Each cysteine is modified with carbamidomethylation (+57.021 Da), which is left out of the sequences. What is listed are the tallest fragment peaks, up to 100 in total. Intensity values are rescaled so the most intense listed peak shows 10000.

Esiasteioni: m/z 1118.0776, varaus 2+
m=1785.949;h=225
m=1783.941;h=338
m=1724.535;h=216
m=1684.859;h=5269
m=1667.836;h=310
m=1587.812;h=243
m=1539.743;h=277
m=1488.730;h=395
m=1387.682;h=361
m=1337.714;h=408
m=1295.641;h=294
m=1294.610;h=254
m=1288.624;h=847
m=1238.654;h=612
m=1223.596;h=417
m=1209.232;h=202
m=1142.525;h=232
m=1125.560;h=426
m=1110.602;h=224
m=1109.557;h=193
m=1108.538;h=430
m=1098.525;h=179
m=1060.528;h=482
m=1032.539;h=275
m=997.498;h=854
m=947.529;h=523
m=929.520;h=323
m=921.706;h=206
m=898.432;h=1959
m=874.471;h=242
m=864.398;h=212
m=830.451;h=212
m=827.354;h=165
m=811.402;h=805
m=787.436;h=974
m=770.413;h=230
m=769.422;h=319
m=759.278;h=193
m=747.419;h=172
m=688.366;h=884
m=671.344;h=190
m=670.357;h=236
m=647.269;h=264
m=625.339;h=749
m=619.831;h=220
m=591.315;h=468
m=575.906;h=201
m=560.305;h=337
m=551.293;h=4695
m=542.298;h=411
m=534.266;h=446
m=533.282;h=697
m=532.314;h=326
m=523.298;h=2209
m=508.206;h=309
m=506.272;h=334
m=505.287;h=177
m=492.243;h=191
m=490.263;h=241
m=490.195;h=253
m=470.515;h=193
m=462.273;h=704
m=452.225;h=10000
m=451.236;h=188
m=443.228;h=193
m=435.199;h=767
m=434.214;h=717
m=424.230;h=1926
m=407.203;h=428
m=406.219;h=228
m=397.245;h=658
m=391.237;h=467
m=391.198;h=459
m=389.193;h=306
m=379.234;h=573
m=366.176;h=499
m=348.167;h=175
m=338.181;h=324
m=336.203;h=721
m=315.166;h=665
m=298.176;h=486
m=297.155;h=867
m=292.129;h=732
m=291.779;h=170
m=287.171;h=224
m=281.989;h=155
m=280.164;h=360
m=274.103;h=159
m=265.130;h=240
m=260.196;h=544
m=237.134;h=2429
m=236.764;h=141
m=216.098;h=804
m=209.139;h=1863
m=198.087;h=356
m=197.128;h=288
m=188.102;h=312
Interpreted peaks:
y2 +IK: 260.196
y3 +M: 391.237
y4 +A: 462.273
y5 +Y: 625.339
y7 +GE: 811.402
y8 +S: 898.432
y9 +V: 997.498
y10 +Q: 1125.560
y11 +Y: 1288.624
y12 +V: 1387.682
y13 +T: 1488.730
y14 +V: 1587.812
y15 +P: 1684.859
y16 +V: 1783.941
b2 +NT: 216.098
b3 +V: 315.166
b4 +H: 452.225
b5 +V: 551.293
b7 +PV: 747.419
b9 +TV: 947.529
b10 +Y: 1110.602
b11 +Q: 1238.654
b11++: 619.831
b12 +V: 1337.714
y10-NH3: 1108.538
y15-NH3: 1667.836
b2-H2O: 198.087
b3-H2O: 297.155
b4-H2O: 434.214
b4-NH3: 435.199
b5-H2O: 533.282
b5-NH3: 534.266
b8-H2O: 830.451
b9-H2O: 929.520
a2: 188.102
a3: 287.171
a4: 424.230
a5: 523.298
p-NH3++: 1109.557
internal-VP: 197.128
internal-VH-CO: 209.139
internal-VH: 237.134
internal-SGE: 274.103
internal-PVT-H2O: 280.164
internal-YQ: 292.129
internal-PVT: 298.176
internal-VHV: 336.203
internal-TVH: 338.181
internal-VYQ: 391.198
internal-VPVT: 397.245
internal-VYQV: 490.263
internal-TVYQ: 492.243
internal-PVTVY: 560.305
internal-PVTVYQ: 688.366
Potential peptides:
1) NTVHVPVTVYQVSGEYAMIK | confident, 99%
PTMs: none; Formula: C101H159N25O30S; Monoisotopic mass: 2234.1405 Da; Mass error: +0.0 ppm; Matched intensity: 81%; Backbone bonds with an ion: 16 of 19; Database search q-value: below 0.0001; From protein: Delta-aminolevulinic acid dehydratase (Fjoh_0957, A5FLC6); Protein positions: 269-288; Taxon: Flavobacterium johnsoniae; Order not shown by the fragments: N1-T2, G14-E15, I19-K20

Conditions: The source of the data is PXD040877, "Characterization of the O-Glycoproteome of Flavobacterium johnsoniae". Source species: Flavobacterium johnsoniae UW101. Sample conditions: strain: UW101; extract: SDS-PAGE gel bands, trypsin digest. Digestion was done with trypsin. Spectra from Orbitrap Fusion Lumos.